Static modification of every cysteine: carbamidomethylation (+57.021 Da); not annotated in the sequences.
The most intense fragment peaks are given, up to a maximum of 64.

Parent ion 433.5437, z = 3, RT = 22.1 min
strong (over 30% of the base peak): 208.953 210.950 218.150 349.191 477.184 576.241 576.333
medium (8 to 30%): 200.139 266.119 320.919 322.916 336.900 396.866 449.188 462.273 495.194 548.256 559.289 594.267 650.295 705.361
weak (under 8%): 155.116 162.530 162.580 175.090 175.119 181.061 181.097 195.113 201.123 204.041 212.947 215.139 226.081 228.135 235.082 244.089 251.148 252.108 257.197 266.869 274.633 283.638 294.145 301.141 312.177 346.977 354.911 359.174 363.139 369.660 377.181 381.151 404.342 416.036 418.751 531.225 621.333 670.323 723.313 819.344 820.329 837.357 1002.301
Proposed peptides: {"ENHNVENIMAK": "99%"}
Calculated mass: 1297.6085 Da; Mass error: +0.6 ppm; Intensity explained: 41%; Bond coverage: 8 of 10; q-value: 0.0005; Neutral mass: 1297.609 Da; Residues whose order the peaks leave open: E1-N2, A10-K11
Peak labels: 200.139 -> y2-18, 201.123 -> y2-17, 218.150 -> y2, 226.081 -> b2-18, 244.089 -> b2, 349.191 -> y3, 359.174 -> internal NIM, 363.139 -> b3-18, 381.151 -> b3, 462.273 -> y4, 477.184 -> b4-18, 495.194 -> b4, 559.289 -> y5-17, 594.267 -> b5, 705.361 -> y6, 723.313 -> b6, 819.344 -> b7-18, 820.329 -> b7-17, 837.357 -> b7

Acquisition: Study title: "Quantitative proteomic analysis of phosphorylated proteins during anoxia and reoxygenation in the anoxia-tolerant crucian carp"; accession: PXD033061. Origin (species): Carassius carassius. Recorded for this sample: material: brain; extract: phosphopeptides (TiO2 enrichment). The peptides come from proteins digested with trypsin. Acquired on Q Exactive.